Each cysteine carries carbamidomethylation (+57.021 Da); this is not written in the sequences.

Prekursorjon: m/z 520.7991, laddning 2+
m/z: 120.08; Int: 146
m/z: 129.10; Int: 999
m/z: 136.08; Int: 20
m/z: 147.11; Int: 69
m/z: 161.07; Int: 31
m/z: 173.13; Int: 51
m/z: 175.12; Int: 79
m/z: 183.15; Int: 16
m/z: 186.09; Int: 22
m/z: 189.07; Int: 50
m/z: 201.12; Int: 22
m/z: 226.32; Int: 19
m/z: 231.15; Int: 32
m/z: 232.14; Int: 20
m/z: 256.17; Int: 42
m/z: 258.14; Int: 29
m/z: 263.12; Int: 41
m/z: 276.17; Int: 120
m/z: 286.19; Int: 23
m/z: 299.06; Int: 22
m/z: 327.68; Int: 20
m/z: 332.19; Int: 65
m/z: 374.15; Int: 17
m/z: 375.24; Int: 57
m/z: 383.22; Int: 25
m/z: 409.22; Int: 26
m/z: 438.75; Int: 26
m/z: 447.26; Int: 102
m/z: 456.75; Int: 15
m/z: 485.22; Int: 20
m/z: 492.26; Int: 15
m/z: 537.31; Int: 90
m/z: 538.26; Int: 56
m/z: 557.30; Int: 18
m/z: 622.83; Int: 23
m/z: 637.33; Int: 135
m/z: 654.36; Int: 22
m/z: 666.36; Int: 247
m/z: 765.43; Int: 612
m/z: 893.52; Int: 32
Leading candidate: FKVESFRK
Posterior probability: 99%
Close rivals: none found
Chemical formula: C49H77N13O12; Error: +2.1 ppm; Explained intensity: 73%; Cleavages seen: 5 of 7; Protein match: Phosphatidylethanolamine-binding protein 1 (Pebp1, P31044); Protein positions: 149-156; Measured neutral mass: 1039.584 Da
Interpreted peaks:
m/z 120.08: Imm-F
m/z 129.10: y_1-H2O
m/z 147.11: y_1
m/z 276.17: b_2
m/z 286.19: y_2-NH3
m/z 375.24: b_3
m/z 383.22: y_6²⁺
m/z 438.75: y_7-NH3²⁺
m/z 447.26: y_7²⁺
m/z 537.31: y_4
m/z 666.36: y_5
m/z 765.43: y_6
m/z 893.52: y_7

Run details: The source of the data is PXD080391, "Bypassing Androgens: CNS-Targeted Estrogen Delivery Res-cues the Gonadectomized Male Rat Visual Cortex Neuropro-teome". The biological material was derived from Rattus norvegicus. The sample: strain: Brown Norway; material: visual cortex. Digestion enzyme: trypsin. Data were collected on Orbitrap Exploris 480.